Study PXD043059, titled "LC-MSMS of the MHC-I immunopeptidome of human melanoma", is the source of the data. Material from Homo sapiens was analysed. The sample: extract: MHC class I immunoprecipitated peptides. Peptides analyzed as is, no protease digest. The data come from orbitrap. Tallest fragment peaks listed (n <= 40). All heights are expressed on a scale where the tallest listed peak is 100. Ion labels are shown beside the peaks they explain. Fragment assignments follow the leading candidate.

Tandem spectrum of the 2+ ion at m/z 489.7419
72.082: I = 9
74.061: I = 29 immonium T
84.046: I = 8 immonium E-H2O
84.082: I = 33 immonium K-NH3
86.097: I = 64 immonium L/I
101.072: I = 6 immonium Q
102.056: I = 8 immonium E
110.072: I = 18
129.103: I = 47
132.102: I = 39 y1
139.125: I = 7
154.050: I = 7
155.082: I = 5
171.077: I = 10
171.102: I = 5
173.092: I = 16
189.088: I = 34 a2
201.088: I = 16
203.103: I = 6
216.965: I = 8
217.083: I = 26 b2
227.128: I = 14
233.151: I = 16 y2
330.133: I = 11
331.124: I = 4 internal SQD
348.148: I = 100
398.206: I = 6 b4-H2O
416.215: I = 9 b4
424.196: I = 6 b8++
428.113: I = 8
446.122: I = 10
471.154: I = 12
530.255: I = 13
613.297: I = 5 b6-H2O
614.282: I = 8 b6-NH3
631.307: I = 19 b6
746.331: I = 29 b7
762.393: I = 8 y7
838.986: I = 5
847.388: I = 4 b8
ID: SEKASQDTI - 99%
Mods: none
Elemental formula: C39H67N11O18
Precursor error: +2.7 ppm
Bond coverage: 5 of 8
Measured neutral mass: 977.469 Da